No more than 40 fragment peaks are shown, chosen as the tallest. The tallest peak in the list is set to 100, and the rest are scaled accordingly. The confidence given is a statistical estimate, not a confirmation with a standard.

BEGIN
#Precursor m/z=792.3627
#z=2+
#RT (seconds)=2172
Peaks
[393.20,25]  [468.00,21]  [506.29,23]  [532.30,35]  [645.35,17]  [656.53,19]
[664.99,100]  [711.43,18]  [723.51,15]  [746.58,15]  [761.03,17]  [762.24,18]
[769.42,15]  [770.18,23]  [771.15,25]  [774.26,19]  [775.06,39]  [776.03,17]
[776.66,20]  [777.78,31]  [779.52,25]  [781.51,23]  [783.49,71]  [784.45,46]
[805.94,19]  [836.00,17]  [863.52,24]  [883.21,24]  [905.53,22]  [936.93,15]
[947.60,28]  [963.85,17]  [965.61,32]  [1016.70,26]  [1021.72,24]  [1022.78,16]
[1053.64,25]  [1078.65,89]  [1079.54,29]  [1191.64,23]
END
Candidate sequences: {"DNYLGGTSTIS(fo)DNAK": "25%", "DNYLGGTST(fo)ISDNAK": "5%"}
Observed mass: 1582.711 Da
Peak labels for the first candidate: b3 393.20 | b4 506.29 | parent-H2O^2 783.49 | y8 863.52 | y10 1021.72 | y10 iso1 1022.78 | y11 1078.65 | y11 iso1 1079.54 | y12 1191.64

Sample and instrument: Sample from Homo sapiens. Peptides were generated by digestion with trypsin. Run on LTQ Orbitrap Velos, fragmented with CID. Fragment masses are of low resolution, good to about 0.5 m/z.